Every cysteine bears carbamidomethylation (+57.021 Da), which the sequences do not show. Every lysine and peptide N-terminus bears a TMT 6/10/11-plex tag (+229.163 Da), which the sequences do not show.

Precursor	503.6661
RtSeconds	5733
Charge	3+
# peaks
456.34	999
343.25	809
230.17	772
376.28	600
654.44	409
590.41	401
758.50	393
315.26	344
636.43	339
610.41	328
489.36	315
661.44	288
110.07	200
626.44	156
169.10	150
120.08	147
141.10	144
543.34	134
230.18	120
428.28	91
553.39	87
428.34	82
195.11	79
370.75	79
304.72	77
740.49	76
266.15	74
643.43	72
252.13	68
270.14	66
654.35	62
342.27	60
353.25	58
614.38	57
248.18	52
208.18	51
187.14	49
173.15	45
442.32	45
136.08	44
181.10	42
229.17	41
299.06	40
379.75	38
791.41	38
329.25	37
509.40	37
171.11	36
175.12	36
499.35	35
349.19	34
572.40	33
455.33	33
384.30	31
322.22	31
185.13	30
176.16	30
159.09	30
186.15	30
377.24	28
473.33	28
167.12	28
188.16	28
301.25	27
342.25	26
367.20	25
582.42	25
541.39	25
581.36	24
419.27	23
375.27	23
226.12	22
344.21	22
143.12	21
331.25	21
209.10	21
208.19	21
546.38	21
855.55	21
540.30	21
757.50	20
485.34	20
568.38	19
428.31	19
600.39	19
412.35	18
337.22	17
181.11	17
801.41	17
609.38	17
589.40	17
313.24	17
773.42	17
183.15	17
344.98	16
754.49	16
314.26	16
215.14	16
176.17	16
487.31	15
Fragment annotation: 376.28 y1, 489.36 y2, 590.41 y3, 661.44 y4, 758.50 y5, 379.75 y5(2+), 855.55 y6, 428.28 y6(2+), 343.25 b1, 456.34 b2, 553.39 b3, 654.44 b4, 572.40 y3-H2O, 643.43 y4-H2O, 322.22 y4-H2O(2+), 740.49 y5-H2O, 370.75 y5-H2O(2+), 419.27 y6-H2O(2+), 636.43 b4-H2O, 315.26 a1, 428.34 a2, 626.44 a4, 141.10 int. PA-CO, 167.12 int. PP-CO, 169.10 int. PA, 187.14 int. TL-CO, 195.11 int. PP, 215.14 int. TL, 252.13 int. PAT-H2O, 266.15 int. PPA, 270.14 int. PAT, 367.20 int. TPPA, 230.17 whole tag
Suggested sequence: ILPTPPATLK [0.99]
Modifications: only the fixed ones
Molecular formula: C66[13C]8H127N13[15N]2O17
Theoretical neutral mass: 1507.9743 Da
Matched intensity: 72%
Cleavages seen: 9 of 9
Neutral mass: 1507.976 Da
Order taken from the database: none

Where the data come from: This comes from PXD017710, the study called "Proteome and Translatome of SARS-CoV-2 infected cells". Origin (species): Homo sapiens. Conditions of this sample: run type: fraction series; material: cells; fraction: 8. Proteins were subjected to digestion with trypsin. For these measurements the instrument was Q Exactive HF and fragmentation was done by HCD.